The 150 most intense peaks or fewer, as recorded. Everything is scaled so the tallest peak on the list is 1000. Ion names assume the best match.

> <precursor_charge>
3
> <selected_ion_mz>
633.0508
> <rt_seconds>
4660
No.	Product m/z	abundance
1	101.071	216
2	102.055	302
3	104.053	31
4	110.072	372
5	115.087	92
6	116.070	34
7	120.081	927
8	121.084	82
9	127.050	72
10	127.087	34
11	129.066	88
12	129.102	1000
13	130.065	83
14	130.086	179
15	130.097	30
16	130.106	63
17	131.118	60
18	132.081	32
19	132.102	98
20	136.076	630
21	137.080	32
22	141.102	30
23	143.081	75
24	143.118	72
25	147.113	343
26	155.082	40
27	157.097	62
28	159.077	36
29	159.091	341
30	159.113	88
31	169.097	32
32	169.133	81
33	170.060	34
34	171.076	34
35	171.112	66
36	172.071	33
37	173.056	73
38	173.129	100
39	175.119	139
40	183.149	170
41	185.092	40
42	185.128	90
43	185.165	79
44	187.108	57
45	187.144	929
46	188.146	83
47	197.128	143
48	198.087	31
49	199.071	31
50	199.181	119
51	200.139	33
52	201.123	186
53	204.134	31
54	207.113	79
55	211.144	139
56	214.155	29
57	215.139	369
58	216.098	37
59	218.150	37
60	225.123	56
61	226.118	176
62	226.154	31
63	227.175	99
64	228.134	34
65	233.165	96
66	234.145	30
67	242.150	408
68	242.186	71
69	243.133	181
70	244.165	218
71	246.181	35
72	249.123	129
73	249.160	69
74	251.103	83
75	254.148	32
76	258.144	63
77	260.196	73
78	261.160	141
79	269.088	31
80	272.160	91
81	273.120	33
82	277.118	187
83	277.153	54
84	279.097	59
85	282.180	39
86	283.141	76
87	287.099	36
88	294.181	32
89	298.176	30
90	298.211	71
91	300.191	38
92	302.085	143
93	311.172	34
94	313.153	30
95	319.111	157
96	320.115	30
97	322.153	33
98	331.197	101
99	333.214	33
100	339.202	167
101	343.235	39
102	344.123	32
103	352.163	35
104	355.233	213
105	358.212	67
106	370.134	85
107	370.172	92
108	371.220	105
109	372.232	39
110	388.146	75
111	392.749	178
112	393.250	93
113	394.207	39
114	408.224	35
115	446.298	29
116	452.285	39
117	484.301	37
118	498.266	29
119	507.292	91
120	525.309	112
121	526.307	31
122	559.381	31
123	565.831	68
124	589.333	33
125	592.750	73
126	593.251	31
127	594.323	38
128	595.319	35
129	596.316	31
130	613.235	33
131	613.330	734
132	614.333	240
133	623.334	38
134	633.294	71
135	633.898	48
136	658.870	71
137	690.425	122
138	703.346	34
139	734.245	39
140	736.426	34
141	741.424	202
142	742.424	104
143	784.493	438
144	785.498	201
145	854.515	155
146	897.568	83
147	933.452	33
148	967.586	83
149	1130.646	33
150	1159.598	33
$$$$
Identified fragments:
mz,ion
101.071,imm Q
129.102,y1-H2O
130.086,y1-NH3
147.113,y1
187.144,a2
188.146,a2 isotope
197.128,b2-H2O
215.139,b2
242.186,y2-H2O
244.165,a3
254.148,b3-H2O
258.144,int. TGV
260.196,y2
272.160,b3
282.180,int. VVT-H2O
300.191,int. VVT
339.202,int. LPQ
392.749,y7²⁺
393.250,y7²⁺ isotope
446.298,y4
452.285,b5-H2O
559.381,y5
784.493,y7
785.498,y7 isotope
897.568,y8
Interpretation: TLGVVTATTGVLPQLSVIK
Conf.: 0.90
Modified residues: none; Formula: C86H153N21O26; Monoisotopic mass: 1896.1296 Da; Error: +0.5 ppm; Matched intensity: 30%; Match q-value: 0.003; From protein: DNA replication licensing factor Mcm2 (Mcm2, P49735); Protein positions: 293-311; Species: Drosophila melanogaster; Measured neutral mass: 1896.131 Da

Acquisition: The material is from Drosophila melanogaster. Peptides were generated by digestion with trypsin. Mass spectrometer: Q Exactive. Fragmentation method: HCD.